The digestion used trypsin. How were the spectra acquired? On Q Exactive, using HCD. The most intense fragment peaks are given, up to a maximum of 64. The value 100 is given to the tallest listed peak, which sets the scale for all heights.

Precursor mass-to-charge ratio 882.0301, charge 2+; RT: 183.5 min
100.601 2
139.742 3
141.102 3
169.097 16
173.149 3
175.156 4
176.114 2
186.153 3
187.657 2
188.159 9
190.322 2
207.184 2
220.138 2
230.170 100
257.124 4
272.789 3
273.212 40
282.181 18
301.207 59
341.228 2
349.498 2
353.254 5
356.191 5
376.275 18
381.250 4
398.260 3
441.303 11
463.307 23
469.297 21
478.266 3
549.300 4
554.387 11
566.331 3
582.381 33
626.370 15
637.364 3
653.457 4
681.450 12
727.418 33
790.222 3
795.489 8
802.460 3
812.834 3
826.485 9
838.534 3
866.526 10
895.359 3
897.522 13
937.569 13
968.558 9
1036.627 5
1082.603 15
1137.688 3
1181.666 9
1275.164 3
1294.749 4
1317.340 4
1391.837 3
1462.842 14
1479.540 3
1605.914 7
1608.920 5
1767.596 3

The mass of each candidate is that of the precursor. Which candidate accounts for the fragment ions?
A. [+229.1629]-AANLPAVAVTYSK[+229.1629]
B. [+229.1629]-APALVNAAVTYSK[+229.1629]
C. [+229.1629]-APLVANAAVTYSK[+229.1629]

Answer B: [+229.1629]-APALVNAAVTYSK[+229.1629]. Matched b and y ions per candidate: 13 for A, 21 for B and 17 for C.

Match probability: 0.99
Peak annotations: 141.102 (int PA-CO) | 169.097 (int PA) | 230.170 (whole tag) | 257.124 (int NAA) | 273.212 (a1) | 282.181 (int PAL) | 301.207 (b1) | 356.191 (int VNAA) | 376.275 (y1) | 381.250 (int PALV) | 398.260 (b2) | 441.303 (a3) | 463.307 (y2) | 469.297 (b3) | 554.387 (a4) | 566.331 (int PALVNA) | 582.381 (b4) | 626.370 (y3) | 653.457 (a5) | 681.450 (b5) | 727.418 (y4) | 795.489 (b6) | 826.485 (y5) | 838.534 (a7) | 866.526 (b7) | 897.522 (y6) | 937.569 (b8) | 968.558 (y7) | 1036.627 (b9) | 1082.603 (y8) | 1137.688 (b10) | 1181.666 (y9) | 1294.749 (y10) | 1462.842 (y12)